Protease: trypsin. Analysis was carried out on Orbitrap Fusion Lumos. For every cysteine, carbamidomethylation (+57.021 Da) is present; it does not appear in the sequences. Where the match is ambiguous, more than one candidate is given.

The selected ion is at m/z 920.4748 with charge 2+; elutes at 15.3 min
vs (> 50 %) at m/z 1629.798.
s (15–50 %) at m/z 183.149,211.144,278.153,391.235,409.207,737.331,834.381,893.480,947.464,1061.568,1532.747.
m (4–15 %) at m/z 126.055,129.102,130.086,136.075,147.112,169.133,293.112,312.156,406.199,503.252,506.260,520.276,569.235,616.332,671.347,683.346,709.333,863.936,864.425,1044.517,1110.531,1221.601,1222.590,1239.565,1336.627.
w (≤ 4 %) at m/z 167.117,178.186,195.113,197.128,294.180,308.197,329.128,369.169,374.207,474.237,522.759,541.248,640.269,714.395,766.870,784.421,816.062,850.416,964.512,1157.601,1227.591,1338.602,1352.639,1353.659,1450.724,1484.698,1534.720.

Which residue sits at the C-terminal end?
K, lysine.

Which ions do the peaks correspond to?
1629.798 -> y14; 183.149 -> a2; 211.144 -> b2; 947.464 -> b9; 893.480 -> y7; 1061.568 -> y9; 409.207 -> internal-PPVD; 1532.747 -> y13; 278.153 -> y2; 391.235 -> y3; 1336.627 -> y11; 136.075 -> imm Y; 147.112 -> y1; 1221.601 -> y10; 503.252 -> y4-NH3; 506.260 -> internal-PPPVD; 1044.517 -> b10; 569.235 -> internal-PPVDC; 293.112 -> internal-YE; 863.936 -> y15(2+); 129.102 -> y1-H2O; 520.276 -> y4; 683.346 -> y5; 130.086 -> y1-NH3; 616.332 -> internal-PLYEL; 169.133 -> internal-PV-CO; 312.156 -> internal-PVD; 406.199 -> internal-LYE; 294.180 -> internal-PPV; 197.128 -> internal-PV; 766.870 -> y13(2+); 1157.601 -> b11; 308.197 -> b3; 374.207 -> y3-NH3; 964.512 -> y8; 195.113 -> internal-PP; 329.128 -> internal-CPA; 167.117 -> internal-PP-CO

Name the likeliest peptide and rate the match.
LPPPVDCPAPLYELMK 99%

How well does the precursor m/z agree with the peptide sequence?
Expected m/z 920.4728; deviation +2.2 ppm.

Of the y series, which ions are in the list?
y1, y2, y3, y4, y5, y7, y8, y9, y10, y11, y13, y14 and y15.

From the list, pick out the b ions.
b2, b3, b9, b10 and b11.

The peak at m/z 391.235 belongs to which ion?
Assignment for m/z 391.235: y3, i.e. the last 3 residues (LMK), charge 1+.